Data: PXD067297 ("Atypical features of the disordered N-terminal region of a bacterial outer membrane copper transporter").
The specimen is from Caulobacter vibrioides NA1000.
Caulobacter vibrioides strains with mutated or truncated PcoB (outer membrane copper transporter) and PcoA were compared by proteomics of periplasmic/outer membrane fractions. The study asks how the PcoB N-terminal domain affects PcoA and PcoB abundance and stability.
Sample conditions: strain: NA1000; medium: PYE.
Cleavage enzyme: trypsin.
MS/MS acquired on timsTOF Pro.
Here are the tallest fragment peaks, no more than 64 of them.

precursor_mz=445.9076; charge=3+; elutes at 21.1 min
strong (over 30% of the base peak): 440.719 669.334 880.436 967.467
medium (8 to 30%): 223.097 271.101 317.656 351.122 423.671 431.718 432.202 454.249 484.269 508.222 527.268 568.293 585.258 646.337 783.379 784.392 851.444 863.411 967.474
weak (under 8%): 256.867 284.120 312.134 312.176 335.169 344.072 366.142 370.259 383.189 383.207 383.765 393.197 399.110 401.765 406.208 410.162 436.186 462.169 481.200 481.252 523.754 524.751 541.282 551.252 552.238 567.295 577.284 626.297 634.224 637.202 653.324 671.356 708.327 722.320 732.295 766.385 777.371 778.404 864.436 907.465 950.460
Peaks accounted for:
| m/z | ion |
|---|---|
| 312.176 | y2 +HR |
| 383.207 | y3 +A |
| 454.249 | y4 +A |
| 568.293 | y5 +N |
| 669.334 | y6 +T |
| 335.169 | y6++ |
| 783.379 | y7 +N |
| 880.436 | y8 +P |
| 440.719 | y8++ |
| 967.467 | y9 +S |
| 383.189 | y7-H2O++ |
| 863.411 | y8-NH3 |
| 431.718 | y8-H2O++ |
| 432.202 | y8-NH3++ |
| 567.295 | y11-H2O++ |
Suggested sequence: AIALSPNTNAAHR (prob. 0.99)
PTMs: none
Molecular formula: C56H94N20O18
Theoretical neutral mass: 1334.7055 Da
Precursor mass error: -3.4 ppm
Share of listed intensity explained: 51%
Bond coverage: 8 of 12
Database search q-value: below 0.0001
Neutral mass: 1334.701 Da
Specificity: one end was not made by the enzyme